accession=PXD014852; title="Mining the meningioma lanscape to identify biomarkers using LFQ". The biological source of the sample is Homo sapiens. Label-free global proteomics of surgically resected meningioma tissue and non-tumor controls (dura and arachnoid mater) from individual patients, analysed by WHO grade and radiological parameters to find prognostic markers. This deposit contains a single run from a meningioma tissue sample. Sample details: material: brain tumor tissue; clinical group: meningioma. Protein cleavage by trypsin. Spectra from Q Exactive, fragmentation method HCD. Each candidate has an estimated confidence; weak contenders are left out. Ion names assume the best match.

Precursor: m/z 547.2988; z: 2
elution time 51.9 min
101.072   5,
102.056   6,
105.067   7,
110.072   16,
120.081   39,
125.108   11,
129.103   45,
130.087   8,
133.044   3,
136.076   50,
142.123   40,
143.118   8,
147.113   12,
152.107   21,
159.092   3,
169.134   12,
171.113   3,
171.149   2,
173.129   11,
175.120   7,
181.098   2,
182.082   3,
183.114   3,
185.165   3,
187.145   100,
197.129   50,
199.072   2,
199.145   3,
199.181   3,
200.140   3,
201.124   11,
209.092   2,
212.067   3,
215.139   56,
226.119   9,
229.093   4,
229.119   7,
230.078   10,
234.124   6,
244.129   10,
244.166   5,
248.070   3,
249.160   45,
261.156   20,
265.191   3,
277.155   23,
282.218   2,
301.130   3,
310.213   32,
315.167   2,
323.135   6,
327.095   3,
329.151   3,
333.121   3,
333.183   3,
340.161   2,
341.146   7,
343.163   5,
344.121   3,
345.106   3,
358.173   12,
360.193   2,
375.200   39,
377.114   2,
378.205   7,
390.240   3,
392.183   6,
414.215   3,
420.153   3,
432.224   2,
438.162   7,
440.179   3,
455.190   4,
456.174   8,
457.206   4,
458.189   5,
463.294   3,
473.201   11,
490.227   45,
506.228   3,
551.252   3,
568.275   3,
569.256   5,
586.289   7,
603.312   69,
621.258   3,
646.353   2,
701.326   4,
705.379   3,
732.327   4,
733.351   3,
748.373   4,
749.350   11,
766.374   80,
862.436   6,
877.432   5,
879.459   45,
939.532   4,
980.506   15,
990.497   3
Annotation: 147.113 y1, 261.156 y2, 375.200 y3, 490.227 y4, 603.312 y5, 766.374 y6, 879.459 y7, 980.506 y8, 215.139 b2, 129.103 y1-H2O, 130.087 y1-NH3, 244.129 y2-NH3, 358.173 y3-NH3, 473.201 y4-NH3, 586.289 y5-NH3, 749.350 y6-NH3, 862.436 y7-NH3, 197.129 b2-H2O, 310.213 b3-H2O, 187.145 a2, 201.124 LD-CO internal, 229.093 NN internal, 229.119 LD internal, 230.078 DN internal, 249.160 LY-CO internal, 277.155 LY internal, 343.163 LDN internal, 344.121 DNN internal, 360.193 TLY-H2O internal, 378.205 TLY internal, 390.240 LYL internal, 392.183 YLD internal, 457.206 LDNN internal, 506.228 YLDN internal, 136.076 imm. Y
Putative IDs:
- LTLYLDNNK: 0.99
PTMs: none
Calculated mass: 1092.5815 Da
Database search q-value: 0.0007
Protein's organism: Homo sapiens